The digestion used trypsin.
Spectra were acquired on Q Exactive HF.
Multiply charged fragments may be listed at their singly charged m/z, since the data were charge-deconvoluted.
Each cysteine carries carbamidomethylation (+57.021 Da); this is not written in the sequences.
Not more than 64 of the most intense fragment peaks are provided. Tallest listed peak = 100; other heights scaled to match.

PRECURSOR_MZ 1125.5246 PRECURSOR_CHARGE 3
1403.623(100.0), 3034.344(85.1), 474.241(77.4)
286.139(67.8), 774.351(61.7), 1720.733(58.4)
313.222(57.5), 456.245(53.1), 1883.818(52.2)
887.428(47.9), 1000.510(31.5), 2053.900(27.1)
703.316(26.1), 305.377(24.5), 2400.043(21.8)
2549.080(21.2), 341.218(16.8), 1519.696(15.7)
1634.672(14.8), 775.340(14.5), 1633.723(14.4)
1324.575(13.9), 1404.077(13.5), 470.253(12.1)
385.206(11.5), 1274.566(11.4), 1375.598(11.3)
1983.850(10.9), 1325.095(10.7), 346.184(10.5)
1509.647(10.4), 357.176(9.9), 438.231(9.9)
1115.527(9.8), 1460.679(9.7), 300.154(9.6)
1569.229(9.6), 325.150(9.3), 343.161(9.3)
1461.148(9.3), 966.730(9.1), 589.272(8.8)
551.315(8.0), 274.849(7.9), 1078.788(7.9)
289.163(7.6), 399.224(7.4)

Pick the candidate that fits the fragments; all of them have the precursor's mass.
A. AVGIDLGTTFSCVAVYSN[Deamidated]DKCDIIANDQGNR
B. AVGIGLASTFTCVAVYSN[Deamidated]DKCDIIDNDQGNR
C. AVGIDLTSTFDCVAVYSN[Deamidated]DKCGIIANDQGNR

A fits best. Count of matched b and y ions: 19 for A, 7 for B and 13 for C.

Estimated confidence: fairly confident, 85%
Fragment matches: int GID at 286.139, y2 at 289.163, a4 at 313.222, b4 at 341.218, y6-H2O^2 at 343.161, y3 at 346.184, int VGID at 385.206, int GIDL at 399.224, b5-H2O at 438.231, b5 at 456.245, y4 at 474.241, b6-H2O at 551.315, y5 at 589.272, y6 at 703.316, y7 at 774.351, y8 at 887.428, y9 at 1000.510, y10 at 1115.527, y23^2 at 1324.575, y25^2 at 1403.623, y14 at 1633.723, y15 at 1720.733, y16 at 1883.818, y18 at 2053.900, y21 at 2400.043, y27 at 3034.344